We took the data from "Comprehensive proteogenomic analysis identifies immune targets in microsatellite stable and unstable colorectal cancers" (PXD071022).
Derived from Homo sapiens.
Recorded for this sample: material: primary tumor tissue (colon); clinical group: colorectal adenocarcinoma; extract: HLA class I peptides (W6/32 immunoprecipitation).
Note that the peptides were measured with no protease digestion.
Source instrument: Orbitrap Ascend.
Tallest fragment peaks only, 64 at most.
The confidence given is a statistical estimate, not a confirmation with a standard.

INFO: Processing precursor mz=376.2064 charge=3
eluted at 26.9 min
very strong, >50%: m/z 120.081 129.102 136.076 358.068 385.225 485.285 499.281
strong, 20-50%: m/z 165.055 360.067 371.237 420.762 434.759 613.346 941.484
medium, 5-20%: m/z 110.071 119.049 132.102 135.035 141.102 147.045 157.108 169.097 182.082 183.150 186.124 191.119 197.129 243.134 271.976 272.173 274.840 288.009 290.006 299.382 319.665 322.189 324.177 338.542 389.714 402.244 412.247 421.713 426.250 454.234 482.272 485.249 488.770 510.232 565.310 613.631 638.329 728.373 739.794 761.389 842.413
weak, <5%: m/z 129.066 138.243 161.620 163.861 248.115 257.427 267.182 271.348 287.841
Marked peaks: 182.082 -> y1 +Y, 485.249 -> y3 +RF, 243.134 -> y3^2, 613.346 -> y4 +K, 728.373 -> y5 +D, 842.413 -> y6 +N, 421.713 -> y6^2, 941.484 -> y7 +V, 186.124 -> b2 +GK, 169.097 -> b2-NH3, 267.182 -> b3-H2O, 191.119 -> b4-H2O^2, 120.081 -> Imm-F, 136.076 -> Imm-Y
Sequences that fit:
1. GKVNDKRFY - very strong, 99%
PTMs: none; Formula: C51H79N15O14; Bond coverage: 6 of 8; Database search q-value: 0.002